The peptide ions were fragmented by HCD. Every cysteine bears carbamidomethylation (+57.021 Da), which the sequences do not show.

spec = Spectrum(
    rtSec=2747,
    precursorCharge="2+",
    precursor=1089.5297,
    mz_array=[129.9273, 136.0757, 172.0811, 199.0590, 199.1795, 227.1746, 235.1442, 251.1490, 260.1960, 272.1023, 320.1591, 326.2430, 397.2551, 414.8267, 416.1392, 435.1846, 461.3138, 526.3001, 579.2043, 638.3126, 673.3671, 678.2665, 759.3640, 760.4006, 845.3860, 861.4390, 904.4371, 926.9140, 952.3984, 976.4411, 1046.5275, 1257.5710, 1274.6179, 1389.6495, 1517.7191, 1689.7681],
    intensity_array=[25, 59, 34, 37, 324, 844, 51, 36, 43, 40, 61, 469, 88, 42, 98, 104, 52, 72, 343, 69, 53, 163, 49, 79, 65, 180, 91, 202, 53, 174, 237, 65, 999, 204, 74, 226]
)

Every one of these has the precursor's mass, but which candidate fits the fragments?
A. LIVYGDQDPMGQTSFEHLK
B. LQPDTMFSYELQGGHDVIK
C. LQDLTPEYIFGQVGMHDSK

A (LIVYGDQDPMGQTSFEHLK).

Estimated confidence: secure, 99%
Peak annotations:
imm Y: 136.08
a2: 199.18
b2: 227.17
internal HL: 251.15
y2: 260.20
internal VYG: 320.16
b3: 326.24
y3: 397.26
internal GDQD: 416.14
internal VYGD: 435.18
y4: 526.30
y5: 673.37
y13^2: 759.36
y6: 760.40
y15^2: 845.39
y7: 861.44
b8: 904.44
y16^2: 926.91
y17^2: 976.44
y9: 1046.53
y11-NH3: 1257.57
y11: 1274.62
y12: 1389.65
y13: 1517.72
y15: 1689.77